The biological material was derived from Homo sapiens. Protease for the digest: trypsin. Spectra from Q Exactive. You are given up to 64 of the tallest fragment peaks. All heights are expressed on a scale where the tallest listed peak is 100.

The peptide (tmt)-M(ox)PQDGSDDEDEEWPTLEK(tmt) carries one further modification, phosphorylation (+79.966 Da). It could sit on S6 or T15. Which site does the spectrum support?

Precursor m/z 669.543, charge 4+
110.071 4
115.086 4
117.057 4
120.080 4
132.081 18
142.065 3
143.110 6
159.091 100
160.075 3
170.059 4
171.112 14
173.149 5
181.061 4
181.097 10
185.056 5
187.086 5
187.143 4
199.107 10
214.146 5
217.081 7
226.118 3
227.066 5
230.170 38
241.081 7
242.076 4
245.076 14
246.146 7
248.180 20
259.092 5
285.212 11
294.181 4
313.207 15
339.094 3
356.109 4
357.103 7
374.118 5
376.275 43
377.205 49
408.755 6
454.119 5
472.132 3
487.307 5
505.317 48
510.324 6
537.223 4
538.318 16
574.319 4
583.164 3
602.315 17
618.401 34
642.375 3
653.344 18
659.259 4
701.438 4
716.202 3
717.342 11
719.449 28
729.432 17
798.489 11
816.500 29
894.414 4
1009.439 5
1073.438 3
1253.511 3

The site is S6, and the peptide is written (tmt)-M(ox)PQDGS(ph)DDEDEEWPTLEK(tmt). Modification at S6 explains y5^2 at 408.755, y4 at 719.449 and y5 at 816.500; modification at T15 does not.

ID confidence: 99%
Fragment matches: immonium W (159.091) | b1 (377.205) | y2 (505.317) | y1 (376.275) | cleaved tag (230.170) | y3 (618.401) | y5 (816.500) | y4 (719.449) | b4-CH4SO (653.344) | b3 (602.315) | b3-CH4SO (538.318) | PT-CO internal (171.112) | DE internal (245.076) | y5-H2O (798.489) | b4 (717.342) | PT-H2O internal (181.097) | PT internal (199.107) | DE-CO internal (217.081) | EE-H2O internal (241.081) | y5^2 (408.755) | y2-H2O (487.307) | DE-H2O internal (227.066) | EDE internal (374.118) | EE internal (259.092) | EDE-H2O internal (356.109) | y4-H2O (701.438) | a3 (574.319) | b8-H3PO4 (1073.438) | PQ internal (226.118)